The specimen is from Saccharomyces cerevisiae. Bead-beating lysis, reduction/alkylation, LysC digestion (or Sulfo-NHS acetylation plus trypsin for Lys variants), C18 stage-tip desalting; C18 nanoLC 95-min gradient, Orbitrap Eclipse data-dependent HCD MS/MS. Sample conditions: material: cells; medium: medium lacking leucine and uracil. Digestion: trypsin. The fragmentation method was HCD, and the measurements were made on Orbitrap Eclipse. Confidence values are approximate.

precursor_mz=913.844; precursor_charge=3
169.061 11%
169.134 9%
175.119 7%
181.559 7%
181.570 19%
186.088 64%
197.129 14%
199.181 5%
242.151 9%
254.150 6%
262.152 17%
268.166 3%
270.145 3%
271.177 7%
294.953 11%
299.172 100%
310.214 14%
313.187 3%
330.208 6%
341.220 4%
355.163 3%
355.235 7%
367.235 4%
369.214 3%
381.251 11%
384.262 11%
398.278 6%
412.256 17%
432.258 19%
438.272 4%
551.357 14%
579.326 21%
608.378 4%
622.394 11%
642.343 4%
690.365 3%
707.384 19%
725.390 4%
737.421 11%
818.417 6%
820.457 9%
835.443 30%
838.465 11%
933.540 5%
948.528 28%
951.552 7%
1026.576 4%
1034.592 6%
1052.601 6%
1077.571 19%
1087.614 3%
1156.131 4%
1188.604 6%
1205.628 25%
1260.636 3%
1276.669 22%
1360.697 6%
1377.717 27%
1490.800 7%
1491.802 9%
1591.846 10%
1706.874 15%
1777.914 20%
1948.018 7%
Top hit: ANLIPVIAK[Acetyl]ADTLTAQELQQFK[Acetyl]SR
How sure: strong
Other possibilities: none
Chemical formula: C122H203N33O38; Intensity explained: 81%; Bonds covered: 20 of 23; Observed mass: 2738.510 Da
Fragment ions: 175.119 = y1; 262.152 = y2; 432.258 = y3; 579.326 = y4; 707.384 = y5; 835.443 = y6; 948.528 = y7; 1077.571 = y8; 1205.628 = y9; 1276.669 = y10; 1377.717 = y11; 1490.800 = y12; 1591.846 = y13; 1706.874 = y14; 1777.914 = y15; 1948.018 = y16; 186.088 = b2; 299.172 = b3; 412.256 = b4; 608.378 = b6; 690.365 = y5-NH3; 818.417 = y6-NH3; 1188.604 = y9-NH3; 1360.697 = y11-NH3; 1156.131 = y20-NH3 2+; 169.061 = b2-NH3; 271.177 = a3; 384.262 = a4; 169.134 = int(PV-CO); 197.129 = int(PV); 242.151 = int(AK[Acetyl]); 310.214 = int(IPV); 313.187 = int(AK[Acetyl]A); 341.220 = int(NLI); 355.235 = int(IAK[Acetyl]); 381.251 = int(PVIA); 438.272 = int(NLIP); 551.357 = int(PVIAK[Acetyl]); 622.394 = int(PVIAK[Acetyl]A); 1491.802 = y12 isotope